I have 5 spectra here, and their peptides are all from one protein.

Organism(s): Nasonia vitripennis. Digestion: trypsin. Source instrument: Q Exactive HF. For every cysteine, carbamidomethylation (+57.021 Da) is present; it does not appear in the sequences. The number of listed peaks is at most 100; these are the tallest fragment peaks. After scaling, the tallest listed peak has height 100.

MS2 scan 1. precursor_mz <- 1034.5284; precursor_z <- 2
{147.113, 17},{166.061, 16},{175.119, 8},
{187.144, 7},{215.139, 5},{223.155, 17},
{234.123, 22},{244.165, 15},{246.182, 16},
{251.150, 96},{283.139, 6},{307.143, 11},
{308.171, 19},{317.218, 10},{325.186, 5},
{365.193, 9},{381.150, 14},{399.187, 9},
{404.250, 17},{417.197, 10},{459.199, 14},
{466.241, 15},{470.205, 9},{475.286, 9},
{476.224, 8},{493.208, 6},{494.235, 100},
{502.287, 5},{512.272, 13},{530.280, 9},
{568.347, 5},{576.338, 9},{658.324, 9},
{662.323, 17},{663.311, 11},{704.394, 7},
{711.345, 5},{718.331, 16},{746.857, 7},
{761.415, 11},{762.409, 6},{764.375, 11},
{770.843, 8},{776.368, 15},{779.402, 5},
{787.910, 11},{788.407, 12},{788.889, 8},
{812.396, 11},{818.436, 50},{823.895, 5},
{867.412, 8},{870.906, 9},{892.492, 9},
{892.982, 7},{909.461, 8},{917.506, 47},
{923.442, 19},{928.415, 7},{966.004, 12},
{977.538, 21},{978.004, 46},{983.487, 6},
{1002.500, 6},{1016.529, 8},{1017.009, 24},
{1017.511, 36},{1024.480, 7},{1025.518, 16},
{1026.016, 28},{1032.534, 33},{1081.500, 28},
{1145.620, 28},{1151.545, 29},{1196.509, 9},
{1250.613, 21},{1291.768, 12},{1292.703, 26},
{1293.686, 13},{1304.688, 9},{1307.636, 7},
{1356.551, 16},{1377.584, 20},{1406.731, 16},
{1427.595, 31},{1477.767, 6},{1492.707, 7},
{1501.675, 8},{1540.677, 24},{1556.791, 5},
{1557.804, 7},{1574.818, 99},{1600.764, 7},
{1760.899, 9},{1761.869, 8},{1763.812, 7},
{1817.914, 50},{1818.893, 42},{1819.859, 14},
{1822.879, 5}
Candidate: LHGGEPANFLDVGGGATASAVK
Estimated probability: 0.99
Interpreted peaks:
- y1, 147.113
- a2, 223.155
- y2, 246.182
- b2, 251.150
- int PAN, 283.139
- b3, 308.171
- y3, 317.218
- b4, 365.193
- int HGGE, 381.150
- y4, 404.250
- a5, 466.241
- y5, 475.286
- b5-H2O, 476.224
- b5, 494.235
- y6, 576.338
- int PANFLD, 658.324
- b7, 662.323
- y8, 704.394
- b15++, 711.345
- b16++, 746.857
- y9, 761.415
- b8, 776.368
- y17-NH3++, 779.402
- y17++, 787.910
- y17++ M+1, 788.407
- y10, 818.436
- b18-H2O++, 823.895
- b19-H2O++, 867.412
- y20++, 909.461
- y11, 917.506
- b9, 923.442
- precursor-H2O++, 1025.518
- precursor-NH3++, 1026.016
- y12, 1032.534
- y13, 1145.620
- b11, 1151.545
- b12, 1250.613
- b13, 1307.636
- y15, 1406.731
- y16, 1477.767
- b16, 1492.707
- y17-H2O, 1556.791
- y17-NH3, 1557.804
- y17, 1574.818
- y19, 1760.899
- y20, 1817.914
- b20, 1822.879

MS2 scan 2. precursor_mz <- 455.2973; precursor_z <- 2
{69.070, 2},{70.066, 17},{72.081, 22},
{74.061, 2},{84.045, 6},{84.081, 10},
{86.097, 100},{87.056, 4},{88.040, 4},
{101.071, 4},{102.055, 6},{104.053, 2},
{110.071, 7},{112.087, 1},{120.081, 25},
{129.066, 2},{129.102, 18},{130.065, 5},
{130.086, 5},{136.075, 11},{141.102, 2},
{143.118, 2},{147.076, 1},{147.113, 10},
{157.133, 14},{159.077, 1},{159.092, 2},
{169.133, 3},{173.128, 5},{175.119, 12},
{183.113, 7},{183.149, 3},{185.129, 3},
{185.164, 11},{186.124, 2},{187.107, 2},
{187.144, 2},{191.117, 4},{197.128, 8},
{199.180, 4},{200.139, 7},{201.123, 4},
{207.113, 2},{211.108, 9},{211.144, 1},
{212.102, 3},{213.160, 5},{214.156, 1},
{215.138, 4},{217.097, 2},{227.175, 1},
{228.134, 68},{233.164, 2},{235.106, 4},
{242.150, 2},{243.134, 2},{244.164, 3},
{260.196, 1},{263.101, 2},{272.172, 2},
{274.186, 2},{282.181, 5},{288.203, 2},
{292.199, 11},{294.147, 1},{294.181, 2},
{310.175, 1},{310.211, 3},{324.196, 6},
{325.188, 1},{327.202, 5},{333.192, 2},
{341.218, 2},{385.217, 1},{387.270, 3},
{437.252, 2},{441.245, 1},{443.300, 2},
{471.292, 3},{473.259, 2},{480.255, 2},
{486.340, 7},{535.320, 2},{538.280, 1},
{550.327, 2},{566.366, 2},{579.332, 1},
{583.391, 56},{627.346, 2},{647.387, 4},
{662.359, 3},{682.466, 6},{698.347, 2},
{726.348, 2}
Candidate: LNVPVIVR
Estimated probability: 0.99
Interpreted peaks:
- imm P, 70.066
- imm V, 72.081
- imm L/I, 86.097
- imm N, 87.056
- imm R-NH3, 112.087
- int VP-CO, 169.133
- y1, 175.119
- int VI-CO, 185.164
- int VP, 197.128
- a2, 200.139
- b2-NH3, 211.108
- int VI, 213.160
- b2, 228.134
- y2, 274.186
- y5++, 292.199
- b3-NH3, 310.175
- int PVI, 310.211
- b3, 327.202
- y3, 387.270
- y4, 486.340
- y5-NH3, 566.366
- y5, 583.391
- y6, 682.466

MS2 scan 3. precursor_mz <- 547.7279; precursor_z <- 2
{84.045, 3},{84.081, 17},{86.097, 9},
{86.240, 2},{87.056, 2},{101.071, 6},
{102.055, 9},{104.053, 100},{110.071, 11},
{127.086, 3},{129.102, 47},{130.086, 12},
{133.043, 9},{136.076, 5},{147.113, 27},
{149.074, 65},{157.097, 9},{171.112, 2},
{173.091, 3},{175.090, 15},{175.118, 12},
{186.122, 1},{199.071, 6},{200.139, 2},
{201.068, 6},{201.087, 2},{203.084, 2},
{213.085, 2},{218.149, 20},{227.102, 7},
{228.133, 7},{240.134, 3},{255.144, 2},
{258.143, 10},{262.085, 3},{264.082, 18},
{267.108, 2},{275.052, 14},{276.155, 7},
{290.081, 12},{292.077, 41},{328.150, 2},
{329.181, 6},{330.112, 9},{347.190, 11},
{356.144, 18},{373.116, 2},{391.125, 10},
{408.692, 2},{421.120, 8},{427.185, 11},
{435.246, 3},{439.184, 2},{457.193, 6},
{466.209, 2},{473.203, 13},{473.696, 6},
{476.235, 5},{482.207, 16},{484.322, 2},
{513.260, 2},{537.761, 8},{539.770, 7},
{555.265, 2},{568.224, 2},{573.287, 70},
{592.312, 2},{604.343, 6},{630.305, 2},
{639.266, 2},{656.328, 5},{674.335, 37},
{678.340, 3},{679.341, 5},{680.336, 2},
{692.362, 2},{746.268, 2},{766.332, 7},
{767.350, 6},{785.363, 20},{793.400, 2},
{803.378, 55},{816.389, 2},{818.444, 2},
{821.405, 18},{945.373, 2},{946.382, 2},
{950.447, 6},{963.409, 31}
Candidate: MCETPEEAK
Estimated probability: 0.99
Interpreted peaks:
- imm E-H2O, 84.045
- imm K-NH3, 84.081
- imm E, 102.055
- imm M, 104.053
- y1-H2O, 129.102
- y1-NH3, 130.086
- imm C(cam), 133.043
- y1, 147.113
- int EA-CO, 173.091
- y2-H2O, 200.139
- int EA, 201.087
- y2, 218.149
- int PE, 227.102
- int CE-CO, 262.085
- a2, 264.082
- int CE, 290.081
- b2, 292.077
- int ETP, 328.150
- y3-H2O, 329.181
- y3, 347.190
- int PEE, 356.144
- int CET-H2O, 373.116
- int CET, 391.125
- b3, 421.120
- int PEEA, 427.185
- int ETPE, 457.193
- y8-H2O++, 473.203
- y8-NH3++, 473.696
- y4, 476.235
- y8++, 482.207
- y5, 573.287
- y6-H2O, 656.328
- y6, 674.335
- y7-H2O, 785.363
- y7, 803.378
- y8-NH3, 946.382
- y8, 963.409

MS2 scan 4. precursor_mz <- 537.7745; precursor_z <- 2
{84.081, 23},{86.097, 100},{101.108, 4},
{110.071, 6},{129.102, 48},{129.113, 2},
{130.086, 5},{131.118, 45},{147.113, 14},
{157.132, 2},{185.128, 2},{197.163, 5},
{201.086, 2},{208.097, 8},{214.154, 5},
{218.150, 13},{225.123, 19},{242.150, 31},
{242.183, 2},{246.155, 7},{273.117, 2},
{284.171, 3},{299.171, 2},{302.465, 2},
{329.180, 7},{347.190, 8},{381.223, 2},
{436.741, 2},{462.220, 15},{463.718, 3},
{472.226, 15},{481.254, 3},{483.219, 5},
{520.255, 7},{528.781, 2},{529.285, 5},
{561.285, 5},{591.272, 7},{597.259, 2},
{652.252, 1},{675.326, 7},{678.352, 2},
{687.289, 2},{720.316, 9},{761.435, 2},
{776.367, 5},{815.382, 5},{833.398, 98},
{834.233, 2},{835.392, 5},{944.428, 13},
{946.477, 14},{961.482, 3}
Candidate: LQGTNVDEAK
Estimated probability: 0.99
Interpreted peaks:
- imm K-NH3, 84.081
- imm L/I, 86.097
- imm K, 101.108
- y1-H2O, 129.102
- y1-NH3, 130.086
- y1, 147.113
- int EA, 201.086
- a2, 214.154
- y2, 218.150
- b2-NH3, 225.123
- b2, 242.150
- int GTN, 273.117
- b3, 299.171
- y3-H2O, 329.180
- y3, 347.190
- y4, 462.220
- y9-H2O++, 472.226
- y5, 561.285
- y6, 675.326
- y7, 776.367
- y8-H2O, 815.382
- y8, 833.398
- y9-NH3, 944.428

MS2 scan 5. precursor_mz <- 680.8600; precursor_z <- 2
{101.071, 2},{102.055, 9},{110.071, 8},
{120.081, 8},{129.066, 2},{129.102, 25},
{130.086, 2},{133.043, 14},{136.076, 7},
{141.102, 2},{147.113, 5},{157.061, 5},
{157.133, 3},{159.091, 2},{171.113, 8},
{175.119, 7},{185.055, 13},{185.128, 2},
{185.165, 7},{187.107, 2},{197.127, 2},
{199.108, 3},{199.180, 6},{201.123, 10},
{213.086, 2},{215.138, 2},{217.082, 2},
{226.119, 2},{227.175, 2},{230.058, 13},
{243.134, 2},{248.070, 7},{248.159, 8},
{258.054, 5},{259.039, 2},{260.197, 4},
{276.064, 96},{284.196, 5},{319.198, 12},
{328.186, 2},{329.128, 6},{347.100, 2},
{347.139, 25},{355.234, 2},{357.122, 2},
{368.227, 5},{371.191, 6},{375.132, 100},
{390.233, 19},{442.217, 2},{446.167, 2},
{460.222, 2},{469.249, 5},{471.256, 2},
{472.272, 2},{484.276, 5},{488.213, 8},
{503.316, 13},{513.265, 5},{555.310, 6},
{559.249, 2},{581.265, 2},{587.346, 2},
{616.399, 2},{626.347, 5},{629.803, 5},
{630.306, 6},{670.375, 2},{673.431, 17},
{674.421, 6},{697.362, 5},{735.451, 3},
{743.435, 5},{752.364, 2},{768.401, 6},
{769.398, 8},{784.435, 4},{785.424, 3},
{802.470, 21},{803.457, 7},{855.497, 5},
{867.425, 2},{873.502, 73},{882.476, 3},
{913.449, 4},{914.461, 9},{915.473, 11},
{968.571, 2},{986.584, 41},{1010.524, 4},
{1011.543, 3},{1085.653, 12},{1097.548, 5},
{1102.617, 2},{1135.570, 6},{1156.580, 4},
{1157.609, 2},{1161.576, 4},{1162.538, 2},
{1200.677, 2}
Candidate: CDVIAEGIIAATK
Estimated probability: 0.99
Interpreted peaks:
- imm E, 102.055
- y1-H2O, 129.102
- y1-NH3, 130.086
- a1, 133.043
- y1, 147.113
- int IA-CO, 157.133
- int GI, 171.113
- int IA, 185.128
- int II-CO, 199.180
- int II, 227.175
- a2, 248.070
- y2, 248.159
- b2-H2O, 258.054
- b2, 276.064
- int VIA, 284.196
- y3, 319.198
- int DVI, 328.186
- a3, 347.139
- int GIIA, 355.234
- b3-H2O, 357.122
- int IAEG, 371.191
- b3, 375.132
- y4, 390.233
- a4, 460.222
- b4, 488.213
- y5, 503.316
- b5, 559.249
- y6, 616.399
- y7, 673.431
- y8, 802.470
- y9-H2O, 855.497
- y9, 873.502
- y10-H2O, 968.571
- y10, 986.584
- y11, 1085.653
- y12, 1200.677
Likely co-fragmented peptide: KLEADINELEIALDHANK, charge 3, m/z 679.36; its peaks: y4 469.249, b6 670.375, y6 697.362, y7 768.401, y9 1010.524

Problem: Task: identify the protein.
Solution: Succinate--CoA ligase [ADP-forming] subunit beta, mitochondrial (A0A7M7J8D2).

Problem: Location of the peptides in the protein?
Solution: MCETPEEAK (103-111), LNVPVIVR (380-387), LHGGEPANFLDVGGGATASAVK (785-806), CDVIAEGIIAATK (832-844), LQGTNVDEAK (856-865).

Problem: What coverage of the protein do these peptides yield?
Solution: Covered residues: 62/913 (7%).